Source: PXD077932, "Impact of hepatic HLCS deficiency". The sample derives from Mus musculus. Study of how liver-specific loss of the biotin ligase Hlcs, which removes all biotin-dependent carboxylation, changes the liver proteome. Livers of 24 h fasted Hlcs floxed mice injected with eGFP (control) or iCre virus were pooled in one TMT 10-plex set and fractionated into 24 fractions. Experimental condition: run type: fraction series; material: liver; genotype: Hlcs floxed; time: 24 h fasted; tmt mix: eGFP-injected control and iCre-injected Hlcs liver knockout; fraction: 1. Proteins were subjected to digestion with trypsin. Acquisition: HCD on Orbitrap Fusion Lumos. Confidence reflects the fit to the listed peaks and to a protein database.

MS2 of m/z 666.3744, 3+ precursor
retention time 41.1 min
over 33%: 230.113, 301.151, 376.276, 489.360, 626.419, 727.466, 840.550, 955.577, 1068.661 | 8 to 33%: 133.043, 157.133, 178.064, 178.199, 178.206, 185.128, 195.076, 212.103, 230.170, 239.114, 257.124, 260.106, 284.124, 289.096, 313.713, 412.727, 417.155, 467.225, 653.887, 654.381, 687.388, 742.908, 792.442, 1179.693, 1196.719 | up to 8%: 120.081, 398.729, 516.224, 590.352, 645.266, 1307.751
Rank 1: TQAIVC(cam)QQLDLTHLK(tmt) (almost certain, 99%)
Calculated monoisotopic mass: 1996.0978 Da
Precursor mass error: +1.8 ppm
Share of listed intensity explained: 89%
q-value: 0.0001
From protein: ATP-binding cassette sub-family E member 1 (Abce1, P61222)
Protein positions: 196-210
Species: Mus musculus
Order taken from the database: T1-Q2, C6-Q7
Matched peaks: C(cam) immonium (133.043); int. AI-CO (157.133); int. AI (185.128); b2-H2O (212.103); b2 (230.113); tag ion (230.170); int. TH (239.114); int. QQ (257.124); int. VC(cam) (260.106); b3-NH3 (284.124); int. C(cam)Q (289.096); b3 (301.151); y3²⁺ (313.713); y1 (376.276); int. C(cam)QQ (417.155); int. DLTH (467.225); y2 (489.360); int. VC(cam)QQ (516.224); y8-NH3²⁺ (590.352); y3 (626.419); y9-H2O²⁺ (653.887); y9-NH3²⁺ (654.381); y4 (727.466); y10²⁺ (742.908); y11²⁺ (792.442); y5 (840.550); y6 (955.577); y7 (1068.661); y8-NH3 (1179.693); y8 (1196.719); y9-NH3 (1307.751)